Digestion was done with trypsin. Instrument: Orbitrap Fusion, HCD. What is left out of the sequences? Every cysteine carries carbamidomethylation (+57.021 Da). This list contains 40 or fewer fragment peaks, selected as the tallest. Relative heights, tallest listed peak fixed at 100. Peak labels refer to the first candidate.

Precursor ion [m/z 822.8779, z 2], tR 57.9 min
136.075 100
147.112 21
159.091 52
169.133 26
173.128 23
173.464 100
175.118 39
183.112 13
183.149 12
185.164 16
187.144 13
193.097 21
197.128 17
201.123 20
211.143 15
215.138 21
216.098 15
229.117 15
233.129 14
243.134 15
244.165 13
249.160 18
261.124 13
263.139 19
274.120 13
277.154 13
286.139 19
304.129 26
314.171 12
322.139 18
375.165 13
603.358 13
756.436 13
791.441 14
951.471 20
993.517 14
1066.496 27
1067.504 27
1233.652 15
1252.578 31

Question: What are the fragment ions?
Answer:
immonium Y	136.075
immonium W	159.091
y1	175.118
y10	1252.578
y9 M+1	1067.504
y9	1066.496
b3-H2O	304.129
a2	193.097
y8	951.471
internal TSP	286.139
b3	322.139
y7	791.441
y5	603.358
b4-H2O	375.165

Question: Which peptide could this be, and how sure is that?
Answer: GYTAWDCTSPAFLR (prob. 0.99)

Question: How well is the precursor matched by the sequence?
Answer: By calculation the m/z is 822.8774, which means an error of +0.6 ppm.

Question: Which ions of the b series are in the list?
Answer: b3.